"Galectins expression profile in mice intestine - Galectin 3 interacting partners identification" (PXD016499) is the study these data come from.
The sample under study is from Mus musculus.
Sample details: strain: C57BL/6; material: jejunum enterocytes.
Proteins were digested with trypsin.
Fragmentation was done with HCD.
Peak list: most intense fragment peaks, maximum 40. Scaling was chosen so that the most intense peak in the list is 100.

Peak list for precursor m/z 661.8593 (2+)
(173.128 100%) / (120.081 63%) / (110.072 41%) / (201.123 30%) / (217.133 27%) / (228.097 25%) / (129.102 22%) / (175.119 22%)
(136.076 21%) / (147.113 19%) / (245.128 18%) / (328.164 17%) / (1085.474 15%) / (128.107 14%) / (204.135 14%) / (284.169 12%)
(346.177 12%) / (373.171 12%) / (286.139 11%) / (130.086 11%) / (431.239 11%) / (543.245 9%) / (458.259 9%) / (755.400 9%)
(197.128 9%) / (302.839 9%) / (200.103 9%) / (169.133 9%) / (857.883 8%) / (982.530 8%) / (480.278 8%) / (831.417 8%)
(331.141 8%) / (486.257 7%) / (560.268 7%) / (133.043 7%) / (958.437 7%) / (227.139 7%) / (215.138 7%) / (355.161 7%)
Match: [Delta:H(2)C(2)]-SNLNIFQYIGK
Match probability: 0.85
Other candidates: other (0.15)
Monoisotopic mass: 1321.7030 Da; Intensity explained: 31%; Cleavages seen: 6 of 10; Organism: Mus musculus; Residues the ladder does not order: S1-N2, N4-I5, F6-Q7, Y8-I9
Assignments:
(173.128 100%) unknown / (120.081 63%) imm F / (110.072 41%) unknown / (201.123 30%) unknown / (217.133 27%) unknown / (228.097 25%) b2 / (129.102 22%) y1-H2O / (175.119 22%) unknown
(136.076 21%) imm Y / (147.113 19%) y1 / (245.128 18%) unknown / (328.164 17%) unknown / (1085.474 15%) unknown / (128.107 14%) unknown / (204.135 14%) y2 / (284.169 12%) unknown
(346.177 12%) unknown / (373.171 12%) unknown / (286.139 11%) unknown / (130.086 11%) y1-NH3 / (431.239 11%) unknown / (543.245 9%) unknown / (458.259 9%) unknown / (755.400 9%) y6
(197.128 9%) unknown / (302.839 9%) unknown / (200.103 9%) a2 / (169.133 9%) unknown / (857.883 8%) unknown / (982.530 8%) y8 / (480.278 8%) y4 / (831.417 8%) unknown
(331.141 8%) unknown / (486.257 7%) unknown / (560.268 7%) unknown / (133.043 7%) unknown / (958.437 7%) unknown / (227.139 7%) unknown / (215.138 7%) unknown / (355.161 7%) unknown